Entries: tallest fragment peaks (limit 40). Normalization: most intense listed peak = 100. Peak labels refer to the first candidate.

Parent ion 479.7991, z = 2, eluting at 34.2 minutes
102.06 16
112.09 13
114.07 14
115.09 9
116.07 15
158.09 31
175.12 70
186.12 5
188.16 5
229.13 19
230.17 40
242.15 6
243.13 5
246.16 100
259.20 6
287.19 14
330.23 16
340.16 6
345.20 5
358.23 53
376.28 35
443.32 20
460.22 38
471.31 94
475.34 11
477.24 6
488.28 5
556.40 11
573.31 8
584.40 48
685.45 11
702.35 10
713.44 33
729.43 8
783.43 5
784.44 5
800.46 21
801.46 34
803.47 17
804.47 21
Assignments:
y1+ +R 175.12
y2+ +A 246.16
y4+ +LE 488.28
b1+ +(tmt)-G 287.19
b2+ +A 358.23
b3+ +L 471.31
b4+ +L 584.40
b5+ +E 713.44
y1-NH3+ 158.09
y2-NH3+ 229.13
a1+ 259.20
a2+ 330.23
a3+ 443.32
a4+ 556.40
a5+ 685.45
internal LE 243.13
E immonium 102.06
R-NH3 immonium 112.09
intact tag 230.17
Rank 1: (tmt)-GALLEAR
Confidence in the match: 0.99
Formula: C39[13C]4H76N11[15N]O12 | Calculated mass: 957.5810 Da | Precursor error: +2.7 ppm | Explained intensity: 68% | Bonds covered: 6 of 6 | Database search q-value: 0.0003 | Taxon: Mus musculus | Stretches of unproven order: none

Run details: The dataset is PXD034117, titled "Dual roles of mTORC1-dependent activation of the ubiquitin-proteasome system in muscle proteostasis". organism=Mus musculus. The sample: material: skeletal muscle. Cleavage enzyme: trypsin. Data acquired on Q Exactive HF.